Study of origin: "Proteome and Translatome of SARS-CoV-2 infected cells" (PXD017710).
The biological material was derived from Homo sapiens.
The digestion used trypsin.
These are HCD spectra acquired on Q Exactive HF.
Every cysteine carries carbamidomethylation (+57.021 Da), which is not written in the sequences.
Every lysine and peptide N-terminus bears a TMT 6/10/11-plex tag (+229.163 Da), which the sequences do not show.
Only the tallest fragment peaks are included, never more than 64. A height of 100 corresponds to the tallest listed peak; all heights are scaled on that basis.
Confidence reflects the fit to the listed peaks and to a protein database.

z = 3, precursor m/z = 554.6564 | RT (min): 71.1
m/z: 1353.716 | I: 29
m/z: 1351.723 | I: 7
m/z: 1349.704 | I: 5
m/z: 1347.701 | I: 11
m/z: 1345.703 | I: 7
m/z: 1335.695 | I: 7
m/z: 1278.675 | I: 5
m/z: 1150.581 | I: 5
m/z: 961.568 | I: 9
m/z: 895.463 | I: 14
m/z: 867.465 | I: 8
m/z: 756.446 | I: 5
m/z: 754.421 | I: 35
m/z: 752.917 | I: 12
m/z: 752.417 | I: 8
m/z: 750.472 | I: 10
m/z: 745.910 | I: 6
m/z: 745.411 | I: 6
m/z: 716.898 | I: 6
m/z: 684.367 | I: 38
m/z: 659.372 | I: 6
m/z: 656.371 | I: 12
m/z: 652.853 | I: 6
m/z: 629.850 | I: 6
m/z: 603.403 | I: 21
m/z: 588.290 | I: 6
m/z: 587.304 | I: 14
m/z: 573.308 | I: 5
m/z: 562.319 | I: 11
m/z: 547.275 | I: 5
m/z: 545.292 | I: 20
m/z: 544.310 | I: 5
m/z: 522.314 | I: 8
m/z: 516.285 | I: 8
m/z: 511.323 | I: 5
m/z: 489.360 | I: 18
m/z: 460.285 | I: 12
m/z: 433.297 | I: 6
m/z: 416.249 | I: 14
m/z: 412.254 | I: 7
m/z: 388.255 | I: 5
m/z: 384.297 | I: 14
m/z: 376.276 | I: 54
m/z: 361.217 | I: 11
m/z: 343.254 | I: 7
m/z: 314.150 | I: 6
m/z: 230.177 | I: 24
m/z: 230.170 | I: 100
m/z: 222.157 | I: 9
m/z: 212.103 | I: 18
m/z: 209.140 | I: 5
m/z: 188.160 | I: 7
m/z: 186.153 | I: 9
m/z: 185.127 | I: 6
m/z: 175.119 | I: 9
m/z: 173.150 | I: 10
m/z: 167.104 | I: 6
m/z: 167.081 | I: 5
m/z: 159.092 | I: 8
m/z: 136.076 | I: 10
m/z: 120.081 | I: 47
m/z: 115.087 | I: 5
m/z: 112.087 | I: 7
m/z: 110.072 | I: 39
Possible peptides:
1. WERPNFNIK (prob. 99%)
Formula: C72[13C]8H122N18[15N]2O18; Calculated mass: 1660.9455 Da; Error: +1.1 ppm; Intensity explained: 45%; Bonds covered: 7 of 8; Protein: Large ribosomal subunit protein bL19m (MRPL19, P49406); Location: 233-241; Species: Homo sapiens; Order not fixed by the main ion series: P4-N5
Fragment assignments: y1 at 376.276, y2 at 489.360, y3 at 603.403, y4 at 750.472, y6 at 961.568, b1 at 416.249, b2 at 545.292, b7^2 at 587.304, b3-17 at 684.367, b5-17 at 895.463, a1 at 388.255, immonium R-17 at 112.087, immonium F at 120.081, immonium W at 159.092, tag ion at 230.170